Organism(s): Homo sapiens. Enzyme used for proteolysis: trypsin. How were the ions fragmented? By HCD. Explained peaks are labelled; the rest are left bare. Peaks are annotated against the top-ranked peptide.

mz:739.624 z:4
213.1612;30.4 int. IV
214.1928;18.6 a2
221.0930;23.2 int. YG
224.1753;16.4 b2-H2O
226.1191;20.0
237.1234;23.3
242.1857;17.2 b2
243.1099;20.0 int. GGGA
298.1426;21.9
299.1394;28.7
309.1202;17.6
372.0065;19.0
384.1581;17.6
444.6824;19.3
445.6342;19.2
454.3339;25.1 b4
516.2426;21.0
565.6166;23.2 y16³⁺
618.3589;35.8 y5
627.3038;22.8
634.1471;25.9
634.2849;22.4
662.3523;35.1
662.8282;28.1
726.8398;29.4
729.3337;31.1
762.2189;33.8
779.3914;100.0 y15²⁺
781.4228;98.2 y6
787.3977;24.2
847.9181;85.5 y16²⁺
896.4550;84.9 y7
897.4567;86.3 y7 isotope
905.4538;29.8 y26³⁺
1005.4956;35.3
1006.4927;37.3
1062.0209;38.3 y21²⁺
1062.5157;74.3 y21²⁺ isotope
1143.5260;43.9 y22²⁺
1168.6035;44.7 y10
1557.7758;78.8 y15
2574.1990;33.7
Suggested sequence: KIIVDTYGGWGAHGGGAFSGKDYTKVDR
Chance of being right: 90%
PTMs: none | Chemical formula: C133H199N37O40 | Explained intensity: 63% | Bond coverage: 10 of 27 | Order taken from the database: K1-I2, I3-V4, D5-T6, G8-A12, G14-F18, S19-K21, T24-R28